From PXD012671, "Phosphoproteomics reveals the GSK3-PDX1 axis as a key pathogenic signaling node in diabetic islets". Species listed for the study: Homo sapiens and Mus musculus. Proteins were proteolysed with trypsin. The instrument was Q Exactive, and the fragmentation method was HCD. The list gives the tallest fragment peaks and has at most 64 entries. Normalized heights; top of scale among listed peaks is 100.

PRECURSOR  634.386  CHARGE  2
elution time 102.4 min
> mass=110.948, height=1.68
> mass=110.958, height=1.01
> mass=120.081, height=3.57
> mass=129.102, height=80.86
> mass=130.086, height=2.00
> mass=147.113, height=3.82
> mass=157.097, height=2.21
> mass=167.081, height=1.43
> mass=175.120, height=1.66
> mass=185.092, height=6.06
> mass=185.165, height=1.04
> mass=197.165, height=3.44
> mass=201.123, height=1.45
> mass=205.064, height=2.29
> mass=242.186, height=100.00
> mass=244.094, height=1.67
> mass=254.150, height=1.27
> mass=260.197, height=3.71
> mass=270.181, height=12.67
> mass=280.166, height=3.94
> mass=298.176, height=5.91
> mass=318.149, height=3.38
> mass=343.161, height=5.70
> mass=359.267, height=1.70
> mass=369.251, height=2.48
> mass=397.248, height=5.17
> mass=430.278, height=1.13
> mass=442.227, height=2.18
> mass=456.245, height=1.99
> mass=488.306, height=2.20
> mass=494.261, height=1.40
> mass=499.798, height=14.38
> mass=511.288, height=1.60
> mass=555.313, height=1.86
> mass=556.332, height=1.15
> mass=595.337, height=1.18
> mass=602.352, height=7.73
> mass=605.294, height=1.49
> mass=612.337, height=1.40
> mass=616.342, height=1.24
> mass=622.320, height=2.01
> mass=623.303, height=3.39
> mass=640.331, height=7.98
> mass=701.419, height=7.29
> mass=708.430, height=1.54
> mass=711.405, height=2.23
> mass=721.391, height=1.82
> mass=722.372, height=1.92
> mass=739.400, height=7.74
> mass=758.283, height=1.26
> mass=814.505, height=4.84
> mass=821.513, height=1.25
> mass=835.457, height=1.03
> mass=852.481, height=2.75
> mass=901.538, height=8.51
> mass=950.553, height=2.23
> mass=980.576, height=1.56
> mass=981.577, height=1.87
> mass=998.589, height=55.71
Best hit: (+57.02)-VLPSIVNEVLK
Estimated confidence: 0.80
Alternatives: other - 0.20
Identified fragments:
ion	m/z
y1	147.113
y2	260.197
y3	359.267
y4	488.306
y5	602.352
y6	701.419
y7	814.505
y8	901.538
y9	998.589
y9++	499.798
b1	157.097
b2	270.181
y1-NH3	130.086
y9-H2O	980.576
a1	129.102
a2	242.186
internal PS-H2O	167.081
internal PS	185.092
internal SI	201.123
internal NE	244.094
internal LPS-H2O	280.166
internal LPS	298.176
internal VNE	343.161
internal PSIV	397.248
internal VNEV	442.227
internal IVNE	456.245
internal PSIVN	511.288
internal PSIVNE	640.331
y9-H2O M+1	981.577